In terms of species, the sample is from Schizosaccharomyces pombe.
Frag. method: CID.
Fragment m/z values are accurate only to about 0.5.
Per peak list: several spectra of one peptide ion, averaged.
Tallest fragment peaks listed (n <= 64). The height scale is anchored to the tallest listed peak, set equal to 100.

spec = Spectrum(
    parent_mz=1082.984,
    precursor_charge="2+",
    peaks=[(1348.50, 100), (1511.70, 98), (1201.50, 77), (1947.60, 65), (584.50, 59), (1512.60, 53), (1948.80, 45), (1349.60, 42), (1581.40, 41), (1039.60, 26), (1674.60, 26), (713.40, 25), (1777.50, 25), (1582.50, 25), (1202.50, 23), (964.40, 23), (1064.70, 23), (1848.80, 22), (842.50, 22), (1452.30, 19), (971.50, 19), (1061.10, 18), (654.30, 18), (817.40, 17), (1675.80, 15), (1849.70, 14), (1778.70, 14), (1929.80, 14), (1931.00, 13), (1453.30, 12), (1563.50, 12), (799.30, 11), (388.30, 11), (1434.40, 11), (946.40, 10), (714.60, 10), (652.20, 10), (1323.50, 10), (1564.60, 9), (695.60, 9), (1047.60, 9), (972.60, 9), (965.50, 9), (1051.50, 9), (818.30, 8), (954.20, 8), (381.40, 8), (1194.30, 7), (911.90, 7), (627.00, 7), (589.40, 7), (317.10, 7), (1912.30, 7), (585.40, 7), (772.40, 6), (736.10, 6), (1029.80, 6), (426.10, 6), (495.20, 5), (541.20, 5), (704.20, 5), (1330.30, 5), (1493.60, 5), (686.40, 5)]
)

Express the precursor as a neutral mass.
A neutral mass of 2163.953 Da follows from (m/z − 1.00728) × 2.

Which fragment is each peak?
| m/z | ion |
|---|---|
| 317.10 | y3 +VAK |
| 388.30 | y4 +A |
| 584.50 | y6 +PV |
| 713.40 | y7 +E |
| 842.50 | y8 +E |
| 971.50 | y9 +E |
| 1201.50 | y11 +DD |
| 1348.50 | y12 +F |
| 1511.70 | y13 +Y |
| 1674.60 | y14 +Y |
| 911.90 | y15 2+ +F |
| 654.30 | b5 |
| 817.40 | b6 +Y |
| 964.40 | b7 +F |
| 1194.30 | b9 +DD |
| 1323.50 | b10 +E |
| 1452.30 | b11 +E |
| 1581.40 | b12 +E |
| 1777.50 | b14 +PV |
| 1848.80 | b15 +A |
| 1947.60 | b16 +V |
| 1493.60 | y13-H2O |
| 799.30 | b6-H2O |
| 946.40 | b7-H2O |
| 1434.40 | b11-H2O |
| 1563.50 | b12-H2O |
| 1929.80 | b16-H2O |
| 1051.50 | a8 |
| 585.40 | y6 isotope |
| 714.60 | y7 isotope |
| 818.30 | b6 isotope |
| 965.50 | b7 isotope |
| 972.60 | y9 isotope |
| 1202.50 | y11 isotope |
| 1349.60 | y12 isotope |
| 1453.30 | b11 isotope |
| 1512.60 | y13 isotope |
| 1564.60 | b12-H2O isotope |
| 1582.50 | b12 isotope |
| 1778.70 | b14 isotope |
| 1849.70 | b15 isotope |
| 1931.00 | b16-H2O isotope |

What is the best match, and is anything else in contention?
LDDFYYFDDEEEPVAVAK (near certain, 99%)

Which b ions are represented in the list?
b5, b6, b7, b9, b10, b11, b12, b14, b15 and b16.